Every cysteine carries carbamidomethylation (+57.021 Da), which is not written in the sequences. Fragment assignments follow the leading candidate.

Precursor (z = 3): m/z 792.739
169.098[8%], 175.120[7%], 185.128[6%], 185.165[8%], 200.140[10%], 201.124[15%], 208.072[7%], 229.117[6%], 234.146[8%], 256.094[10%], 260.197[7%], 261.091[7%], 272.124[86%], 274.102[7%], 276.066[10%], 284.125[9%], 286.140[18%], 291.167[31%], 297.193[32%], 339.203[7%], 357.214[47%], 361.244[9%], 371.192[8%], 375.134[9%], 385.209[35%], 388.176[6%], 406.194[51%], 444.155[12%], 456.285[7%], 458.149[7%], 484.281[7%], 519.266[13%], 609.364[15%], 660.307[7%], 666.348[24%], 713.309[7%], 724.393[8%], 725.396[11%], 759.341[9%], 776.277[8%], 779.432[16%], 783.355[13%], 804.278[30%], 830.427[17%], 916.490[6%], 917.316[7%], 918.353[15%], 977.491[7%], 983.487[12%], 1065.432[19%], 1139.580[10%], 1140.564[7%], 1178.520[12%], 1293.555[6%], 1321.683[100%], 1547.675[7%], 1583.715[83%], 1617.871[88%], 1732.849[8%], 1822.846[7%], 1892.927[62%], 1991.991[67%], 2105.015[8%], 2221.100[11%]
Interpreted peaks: 169.098 = int. PA | 200.140 = int. AK | 201.124 = int. DI-CO | 229.117 = int. DI | 260.197 = y2 | 272.124 = b3 | 276.066 = int. CD | 284.125 = int. DPA | 286.140 = int. GDI | 297.193 = int. PAK | 339.203 = int. PIQ | 357.214 = a4 | 361.244 = y3 | 375.134 = int. VCD | 385.209 = b4 | 444.155 = int. CDPA | 456.285 = a5 | 484.281 = b5 | 609.364 = y5 | 724.393 = y6 | 725.396 = y12++ | 759.341 = b7 | 983.487 = y8 | 1321.683 = y11 | 1617.871 = y14 | 1892.927 = y16 | 1991.991 = y17
Assignment: VGDIVCDPAKPIQCVDTFTLK (prob. 99%)
Modified residues: only the fixed ones
Molecular formula: C104H170N26O33S2
Intensity explained: 58%
Source protein: Elongation factor 1 alpha-like protein (SMACR_06156, A0A8S8ZEB7)
Protein positions: 462-482
Protein's organism: Sordaria macrospora
Measured neutral mass: 2375.195 Da

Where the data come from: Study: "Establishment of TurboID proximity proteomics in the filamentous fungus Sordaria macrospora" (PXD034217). Sample source (organism): Sordaria macrospora. Enzyme used for proteolysis: trypsin. Instrument: Q Exactive HF. Note that fragments of known charge are reported as if singly charged.